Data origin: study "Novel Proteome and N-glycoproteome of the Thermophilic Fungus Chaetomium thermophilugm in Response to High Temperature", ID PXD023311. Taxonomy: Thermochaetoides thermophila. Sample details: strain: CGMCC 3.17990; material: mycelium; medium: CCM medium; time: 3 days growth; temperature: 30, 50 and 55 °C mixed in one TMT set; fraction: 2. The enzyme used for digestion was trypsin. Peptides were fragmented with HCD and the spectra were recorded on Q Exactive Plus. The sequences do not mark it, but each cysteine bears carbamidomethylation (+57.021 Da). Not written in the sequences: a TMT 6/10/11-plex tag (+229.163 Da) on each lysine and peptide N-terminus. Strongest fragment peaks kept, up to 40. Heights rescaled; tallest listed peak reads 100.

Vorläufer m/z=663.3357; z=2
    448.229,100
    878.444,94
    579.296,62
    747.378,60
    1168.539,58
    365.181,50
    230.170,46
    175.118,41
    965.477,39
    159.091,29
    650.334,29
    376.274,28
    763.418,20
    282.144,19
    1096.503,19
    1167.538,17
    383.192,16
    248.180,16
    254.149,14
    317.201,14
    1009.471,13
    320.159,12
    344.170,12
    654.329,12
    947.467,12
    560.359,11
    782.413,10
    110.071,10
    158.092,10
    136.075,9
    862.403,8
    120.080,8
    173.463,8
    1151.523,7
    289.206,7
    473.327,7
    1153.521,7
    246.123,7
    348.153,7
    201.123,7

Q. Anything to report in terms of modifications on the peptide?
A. No, there is none to report.

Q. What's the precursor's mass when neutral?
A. (m/z − 1.00728) × 2 = 1324.657 Da.

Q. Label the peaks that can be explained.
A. 175.12 = y1 +R | 448.23 = y3 +SW | 747.38 = y6 +ALD | 862.40 = y7 +D | 1009.47 = y8 +F | 317.20 = b1 +S | 579.30 = b3 +FD | 650.33 = b4 +A | 763.42 = b5 +L | 878.44 = b6 +D | 965.48 = b7 +S | 158.09 = y1-NH3 | 344.17 = y2-NH3 | 947.47 = b7-H2O | 289.21 = a1 | 654.33 = parent-H2O++ | 120.08 = imm F | 159.09 = imm W | 230.17 = whole tag

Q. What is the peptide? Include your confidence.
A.
#1 SFDALDSWR (prob. 0.99)

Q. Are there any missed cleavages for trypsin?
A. There are none.

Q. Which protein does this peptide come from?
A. Rab small monomeric GTPase-like protein (CTHT_0065990, G0SGE1, Chaetomium thermophilum), residues 95 to 103.

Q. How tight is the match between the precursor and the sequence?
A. Compared with the calculated m/z (663.3380), the error amounts to -3.5 ppm.

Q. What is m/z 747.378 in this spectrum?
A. The ion at m/z 747.378 is y6, corresponding to the last 6 residues (ALDSWR), charge 1+.